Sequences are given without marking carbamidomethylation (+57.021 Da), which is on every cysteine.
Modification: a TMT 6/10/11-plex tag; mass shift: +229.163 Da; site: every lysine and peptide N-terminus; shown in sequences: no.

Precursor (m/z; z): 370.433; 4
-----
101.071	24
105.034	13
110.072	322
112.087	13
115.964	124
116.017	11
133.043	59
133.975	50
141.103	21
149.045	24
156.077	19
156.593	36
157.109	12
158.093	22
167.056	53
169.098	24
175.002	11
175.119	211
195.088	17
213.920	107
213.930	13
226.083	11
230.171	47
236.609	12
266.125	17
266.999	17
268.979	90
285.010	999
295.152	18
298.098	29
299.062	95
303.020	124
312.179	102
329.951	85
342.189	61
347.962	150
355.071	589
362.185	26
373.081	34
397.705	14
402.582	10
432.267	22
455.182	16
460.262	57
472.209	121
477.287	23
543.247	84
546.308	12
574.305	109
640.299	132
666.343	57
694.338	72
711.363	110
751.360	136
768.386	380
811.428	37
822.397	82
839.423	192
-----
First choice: TENHGAPACHR (very high, 99%)
Calculated mass: 1477.7047 Da
Explained intensity: 47%
Bonds covered: 9 of 10
Protein match: Tyrosyl-DNA phosphodiesterase 1 (TDP1, Q9NUW8)
Location: 127-137
Species: Homo sapiens
Observed mass: 1477.703 Da
Stretches of unproven order: T1-E2
Annotated peaks: 110.07 (imm(H)), 112.09 (imm(R-NH3)), 133.04 (imm(C(cam))), 141.10 (internal-AP-CO), 156.59 (y2^2), 157.11 (y1-H2O), 158.09 (y1-NH3), 169.10 (internal-AP), 175.12 (y1), 195.09 (internal-HG), 230.17 (intact tag), 236.61 (y3^2), 266.13 (internal-HGA), 295.15 (y2-NH3), 298.10 (internal-CH), 312.18 (y2), 432.27 (a2), 455.18 (y3-NH3), 460.26 (b2), 472.21 (y3), 543.25 (y4), 546.31 (a3), 574.31 (b3), 640.30 (y5), 694.34 (b4-NH3), 711.36 (b4), 751.36 (b5-NH3), 768.39 (b5), 811.43 (a6), 822.40 (b6-NH3), 839.42 (b6)

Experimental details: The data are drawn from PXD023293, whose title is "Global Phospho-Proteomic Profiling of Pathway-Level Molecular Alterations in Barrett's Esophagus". The material is from Homo sapiens. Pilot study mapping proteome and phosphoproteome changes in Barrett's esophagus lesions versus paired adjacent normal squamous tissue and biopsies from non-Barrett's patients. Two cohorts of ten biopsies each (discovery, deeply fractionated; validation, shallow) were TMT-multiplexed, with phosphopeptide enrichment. Sample conditions: material: esophageal biopsy; multiplexed: Barrett's esophagus, paired adjacent normal and non-Barrett's control biopsies. The peptides result from digestion with trypsin. Run on Q Exactive HF-X. Fragment m/z values are singly charged equivalents where a charge could be assigned, and as recorded otherwise.